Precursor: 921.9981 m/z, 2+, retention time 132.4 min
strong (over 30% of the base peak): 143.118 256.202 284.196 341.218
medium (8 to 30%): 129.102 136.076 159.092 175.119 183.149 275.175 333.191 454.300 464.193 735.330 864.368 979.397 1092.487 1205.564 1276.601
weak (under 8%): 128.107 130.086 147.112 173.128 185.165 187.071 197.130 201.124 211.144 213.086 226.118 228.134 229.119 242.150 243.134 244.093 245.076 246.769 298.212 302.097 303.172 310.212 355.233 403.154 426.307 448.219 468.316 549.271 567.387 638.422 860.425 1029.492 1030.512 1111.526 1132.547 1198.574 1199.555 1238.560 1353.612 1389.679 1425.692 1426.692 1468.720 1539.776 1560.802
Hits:
  [Carbamidomethyl]-ILGILALIDEGETDWK, probability 75%
Identified fragments: 341.218 (b3); 143.118 (a1); 256.202 (a2); 284.196 (b2); 454.300 (b4); 333.191 (y2); 1092.487 (y9); 159.092 (imm W); 1276.601 (y11); 735.330 (y6); 129.102 (y1-H2O); 864.368 (y7); 979.397 (y8); 1205.564 (y10); 567.387 (b5); 426.307 (a4); 1389.679 (y12); 638.422 (b6); 147.112 (y1); 201.124 (internal-ID-CO); 549.271 (y4); 298.212 (internal-ILA); 448.219 (y3); 229.119 (internal-ID); 355.233 (internal-GILA); 245.076 (internal-DE); 130.086 (y1-NH3); 187.071 (internal-EG); 302.097 (internal-DEG)

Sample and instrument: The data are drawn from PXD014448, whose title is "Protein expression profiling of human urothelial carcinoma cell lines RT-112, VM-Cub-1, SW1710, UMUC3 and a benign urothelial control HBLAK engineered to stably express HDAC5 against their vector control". Sample organism: Homo sapiens. Cells lysed in urea/thiourea/CHAPS buffer, proteins stacked in acrylamide gel, in-gel trypsin digestion; label-free LC-MS on Ultimate 3000 RSLC with 2 h gradient and Q Exactive Plus, data-dependent top10; MaxQuant LFQ. Sample conditions: strain: VM-CUB-1; material: cultured cells; genotype: empty vector control; health: urothelial carcinoma; medium: DMEM GlutaMAX with 10% fetal calf serum. Digestion was done with trypsin. Precursors were fragmented using HCD.